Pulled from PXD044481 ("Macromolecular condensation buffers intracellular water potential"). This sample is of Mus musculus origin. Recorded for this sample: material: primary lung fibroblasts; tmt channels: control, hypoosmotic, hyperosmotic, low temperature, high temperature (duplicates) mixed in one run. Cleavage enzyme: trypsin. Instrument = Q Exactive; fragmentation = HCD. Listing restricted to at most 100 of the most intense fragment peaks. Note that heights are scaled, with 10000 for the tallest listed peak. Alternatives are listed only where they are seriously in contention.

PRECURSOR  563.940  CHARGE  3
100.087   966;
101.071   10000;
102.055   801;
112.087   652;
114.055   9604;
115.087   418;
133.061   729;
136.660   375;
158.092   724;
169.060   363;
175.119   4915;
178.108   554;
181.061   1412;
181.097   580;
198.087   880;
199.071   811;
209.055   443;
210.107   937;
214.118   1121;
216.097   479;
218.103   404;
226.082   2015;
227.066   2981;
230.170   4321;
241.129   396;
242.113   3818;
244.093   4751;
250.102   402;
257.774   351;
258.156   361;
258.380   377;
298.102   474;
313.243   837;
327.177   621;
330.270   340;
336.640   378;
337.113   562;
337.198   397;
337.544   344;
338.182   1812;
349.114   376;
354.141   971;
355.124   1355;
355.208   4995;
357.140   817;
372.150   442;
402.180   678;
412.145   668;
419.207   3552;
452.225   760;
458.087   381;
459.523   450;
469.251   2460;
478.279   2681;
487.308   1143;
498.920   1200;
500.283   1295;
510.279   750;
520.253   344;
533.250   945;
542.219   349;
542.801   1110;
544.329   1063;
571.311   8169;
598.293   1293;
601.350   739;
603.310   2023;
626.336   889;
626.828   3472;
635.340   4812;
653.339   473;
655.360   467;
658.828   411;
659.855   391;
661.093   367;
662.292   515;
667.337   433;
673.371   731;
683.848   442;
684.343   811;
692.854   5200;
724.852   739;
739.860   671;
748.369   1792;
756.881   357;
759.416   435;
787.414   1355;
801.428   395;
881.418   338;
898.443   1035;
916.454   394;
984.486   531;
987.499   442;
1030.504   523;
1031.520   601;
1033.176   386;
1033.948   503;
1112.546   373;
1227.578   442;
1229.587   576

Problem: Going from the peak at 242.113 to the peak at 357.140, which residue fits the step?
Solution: Measured gap 115.027 versus residue mass 115.027: a match to aspartate (D).

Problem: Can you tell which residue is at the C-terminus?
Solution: R (arginine).

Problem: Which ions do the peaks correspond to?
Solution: y1+ = 175.119, y3+ = 419.207, y3++ = 210.107, y4+ = 533.250, y5+ = 662.292, y6++ = 510.279, y8++ = 603.310, y9++ = 667.337, y10++ = 724.852, b1+ = 114.055, b2+ = 242.113, b3+ = 357.140, b5+ = 542.219, y1-NH3+ = 158.092, y2-CH4SO+ = 258.156, y3-CH4SO+ = 355.208, y3-NH3+ = 402.180, y3-CH4SO++ = 178.108, y4-CH4SO+ = 469.251, y5-CH4SO+ = 598.293, y6-CH4SO++ = 478.279, y8-CH4SO++ = 571.311, y9-CH4SO++ = 635.340, y9-NH3++ = 658.828, y10-CH4SO++ = 692.854, a2+ = 214.118, internal QDQ = 372.150, internal GEK(tmt) = 544.329, internal K(tmt)EN = 601.350, internal GEK(tmt)E = 673.371, Imm-Q = 101.071, Imm-E = 102.055, Imm-R-NH3 = 112.087, whole tag = 230.170

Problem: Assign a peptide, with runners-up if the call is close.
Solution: (ac)-AQDQGEK(tmt)ENPM(ox)R, probability 99%

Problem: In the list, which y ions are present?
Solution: y1, y3, y4, y5, y6, y8, y9 and y10.